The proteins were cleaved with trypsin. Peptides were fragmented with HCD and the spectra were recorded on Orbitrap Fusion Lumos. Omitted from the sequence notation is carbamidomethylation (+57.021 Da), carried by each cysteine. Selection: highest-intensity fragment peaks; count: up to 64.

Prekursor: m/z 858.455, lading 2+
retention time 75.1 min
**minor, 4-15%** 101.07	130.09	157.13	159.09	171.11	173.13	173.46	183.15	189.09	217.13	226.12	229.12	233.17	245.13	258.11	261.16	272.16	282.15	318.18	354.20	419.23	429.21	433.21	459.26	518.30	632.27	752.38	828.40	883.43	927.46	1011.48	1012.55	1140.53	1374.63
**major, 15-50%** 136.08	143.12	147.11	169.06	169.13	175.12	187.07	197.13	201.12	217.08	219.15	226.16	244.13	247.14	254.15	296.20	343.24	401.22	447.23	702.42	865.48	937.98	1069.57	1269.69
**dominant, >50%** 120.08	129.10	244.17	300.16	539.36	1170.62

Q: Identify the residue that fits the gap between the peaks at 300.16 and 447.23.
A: The peaks are 147.07 apart, matching phenylalanine (F) with residue mass 147.07.

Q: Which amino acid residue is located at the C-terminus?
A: Lysine (K)

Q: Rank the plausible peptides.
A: EGIFVTGFYYPVVPK
Assignment confidence: 99%

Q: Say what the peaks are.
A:
- F immonium, 120.08
- y1-H2O, 129.10
- y1-NH3, 130.09
- Y immonium, 136.08
- GI-CO internal, 143.12
- y1, 147.11
- b2-H2O, 169.06
- PV-CO internal, 169.13
- GI internal, 171.11
- VT-CO internal, 173.13
- b2, 187.07
- PV internal, 197.13
- VT internal, 201.12
- FV-CO internal, 219.15
- y2-H2O, 226.16
- IF-CO internal, 233.17
- y2, 244.17
- FV internal, 247.14
- IF internal, 261.16
- a3, 272.16
- b3-H2O, 282.15
- PVV internal, 296.20
- b3, 300.16
- GIF internal, 318.18
- y3, 343.24
- a4, 419.23
- b4-H2O, 429.21
- b4, 447.23
- YPVV internal, 459.26
- y5, 539.36
- y6, 702.42
- y7, 865.48
- y8, 1012.55
- y9, 1069.57
- y10, 1170.62
- y11, 1269.69